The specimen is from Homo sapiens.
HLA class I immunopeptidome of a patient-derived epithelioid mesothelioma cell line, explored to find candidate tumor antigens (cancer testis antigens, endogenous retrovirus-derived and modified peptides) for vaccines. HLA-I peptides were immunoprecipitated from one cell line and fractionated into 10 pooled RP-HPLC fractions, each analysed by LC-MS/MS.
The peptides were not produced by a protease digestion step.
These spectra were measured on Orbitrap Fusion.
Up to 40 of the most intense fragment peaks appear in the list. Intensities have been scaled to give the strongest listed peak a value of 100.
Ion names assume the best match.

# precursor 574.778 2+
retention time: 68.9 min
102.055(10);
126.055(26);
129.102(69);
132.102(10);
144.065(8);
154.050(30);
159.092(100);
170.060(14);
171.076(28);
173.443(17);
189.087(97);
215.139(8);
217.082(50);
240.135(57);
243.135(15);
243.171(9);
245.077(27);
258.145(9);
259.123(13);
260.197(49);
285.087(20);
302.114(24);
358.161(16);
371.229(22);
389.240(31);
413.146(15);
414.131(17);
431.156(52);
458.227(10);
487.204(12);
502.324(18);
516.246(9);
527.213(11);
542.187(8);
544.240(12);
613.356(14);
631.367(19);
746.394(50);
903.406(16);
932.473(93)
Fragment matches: immonium E (102.055), y_1 (132.102), immonium W (159.092), a_2 (189.087), internal-EI-CO (215.139), b_2 (217.082), internal-EK-H2O (240.135), internal-EI (243.135), y_2-NH3 (243.171), internal-DE (245.077), internal-EK (258.145), y_2 (260.197), internal-WD (302.114), internal-DEI (358.161), y_3-H2O (371.229), y_3 (389.240), internal-EWD-H2O (413.146), internal-EWD (431.156), y_7-NH3++ (458.227), internal-DEIE (487.204), y_4 (502.324), internal-WDEI (544.240), y_5-H2O (613.356), y_5 (631.367), y_6 (746.394), y_7 (932.473)
Likeliest peptide: SEWDEIEKI 99%
Modified residues: none; Monoisotopic mass: 1147.5397 Da; Bond coverage: 7 of 8; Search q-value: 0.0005; Source protein: Ankyrin repeat and SAM domain-containing protein 1A (ANKS1A, Q92625); Protein positions: 666-674; Species: Homo sapiens; Precursor neutral mass: 1147.541 Da